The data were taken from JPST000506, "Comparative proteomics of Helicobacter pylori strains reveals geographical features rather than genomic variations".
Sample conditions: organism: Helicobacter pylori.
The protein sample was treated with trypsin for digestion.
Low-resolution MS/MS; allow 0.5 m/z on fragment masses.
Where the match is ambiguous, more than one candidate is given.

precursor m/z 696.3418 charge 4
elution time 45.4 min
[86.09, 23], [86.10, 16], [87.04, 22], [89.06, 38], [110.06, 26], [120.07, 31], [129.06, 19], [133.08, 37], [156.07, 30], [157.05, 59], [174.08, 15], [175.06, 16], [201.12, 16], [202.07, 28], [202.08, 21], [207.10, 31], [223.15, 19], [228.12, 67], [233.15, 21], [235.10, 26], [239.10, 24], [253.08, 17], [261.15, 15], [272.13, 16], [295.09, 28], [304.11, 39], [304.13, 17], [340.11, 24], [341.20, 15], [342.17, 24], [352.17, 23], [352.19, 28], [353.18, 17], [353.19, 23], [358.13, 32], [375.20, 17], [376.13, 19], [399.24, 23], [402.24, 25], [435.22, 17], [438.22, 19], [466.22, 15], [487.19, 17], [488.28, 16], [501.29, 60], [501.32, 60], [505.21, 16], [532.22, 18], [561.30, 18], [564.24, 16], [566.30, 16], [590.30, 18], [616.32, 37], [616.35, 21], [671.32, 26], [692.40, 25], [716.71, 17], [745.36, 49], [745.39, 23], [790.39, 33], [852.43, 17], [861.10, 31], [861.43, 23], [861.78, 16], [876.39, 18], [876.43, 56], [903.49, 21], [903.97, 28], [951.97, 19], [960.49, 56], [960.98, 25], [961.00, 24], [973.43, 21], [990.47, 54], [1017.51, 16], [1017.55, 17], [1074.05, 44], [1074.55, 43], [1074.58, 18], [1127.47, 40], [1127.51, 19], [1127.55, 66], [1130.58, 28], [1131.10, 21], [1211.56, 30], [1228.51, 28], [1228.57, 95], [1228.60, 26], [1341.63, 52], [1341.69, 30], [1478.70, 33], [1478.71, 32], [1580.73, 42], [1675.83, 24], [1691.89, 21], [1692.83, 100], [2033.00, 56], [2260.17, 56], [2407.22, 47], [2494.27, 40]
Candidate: [Carbamidomethyl]-GSSSFLNLNILTHLTHNMEDVLNR - 65%
Measured neutral mass: 2781.338 Da
Explained peaks:
86.09  L/I immonium
110.06  H immonium
120.07  F immonium
157.05  y1-H2O
174.08  a2
175.06  y1
202.07  b2
261.15  a3
272.13  y2-NH3
358.13  b4-H2O
376.13  b4
402.24  y3
501.32  y4
505.21  b5-H2O
564.24  y9++
616.32  y5
671.32  y11++
716.71  y18+++
745.36  y6
790.39  y13++
861.10  y22+++
876.43  y7
903.97  y15++
951.97  y16-NH3++ or y16-H2O++
960.49  y16++
973.43  y8-NH3
990.47  y8
1017.51  y17++
1074.05  y18++
1127.55  y9
1130.58  y19++
1211.56  y10-NH3
1228.57  y10
1341.63  y11
1478.70  y12
1675.83  y14-NH3
1692.83  y14
2033.00  y17
2260.17  y19
2407.22  y20
2494.27  y21 or b22